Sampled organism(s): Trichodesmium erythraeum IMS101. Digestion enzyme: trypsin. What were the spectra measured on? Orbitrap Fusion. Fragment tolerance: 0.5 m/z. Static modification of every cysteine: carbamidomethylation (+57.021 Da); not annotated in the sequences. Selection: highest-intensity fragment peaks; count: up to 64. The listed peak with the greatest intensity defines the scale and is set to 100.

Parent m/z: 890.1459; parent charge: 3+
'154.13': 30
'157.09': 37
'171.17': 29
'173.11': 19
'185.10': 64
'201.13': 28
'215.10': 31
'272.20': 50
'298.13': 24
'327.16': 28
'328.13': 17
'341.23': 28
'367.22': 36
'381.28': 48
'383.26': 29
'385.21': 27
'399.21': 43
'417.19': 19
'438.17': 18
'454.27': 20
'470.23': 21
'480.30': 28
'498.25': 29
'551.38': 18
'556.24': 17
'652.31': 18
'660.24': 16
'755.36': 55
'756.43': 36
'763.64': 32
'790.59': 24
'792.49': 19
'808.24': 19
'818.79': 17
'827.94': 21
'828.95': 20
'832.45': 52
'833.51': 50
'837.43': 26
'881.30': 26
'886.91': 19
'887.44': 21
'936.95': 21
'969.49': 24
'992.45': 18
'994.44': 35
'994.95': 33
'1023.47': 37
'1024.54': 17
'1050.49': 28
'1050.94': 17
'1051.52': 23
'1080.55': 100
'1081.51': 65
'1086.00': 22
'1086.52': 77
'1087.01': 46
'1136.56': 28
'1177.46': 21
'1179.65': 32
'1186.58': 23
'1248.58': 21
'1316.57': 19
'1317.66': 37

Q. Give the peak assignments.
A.
y3+: 383.26
y4+: 454.27
y7+: 755.36
y10+: 1023.47
y11+: 1080.55
y12+: 1179.65
y13+: 1316.57
y16++: 837.43
y17++: 887.44
y18++: 936.95
y19++: 994.44
y20++: 1050.49
y21++: 1086.52
y23++: 1186.58
b2+: 185.10
b3+: 298.13
b4+: 399.21
b5+: 498.25
b5-H2O+: 480.30
b6-H2O+: 551.38
a2+: 157.09
y10+ 13C: 1024.54
y11+ 13C: 1081.51

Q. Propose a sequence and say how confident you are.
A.
1) ALITVAIDVVNQDHVGPGNPFGAHVK (99%)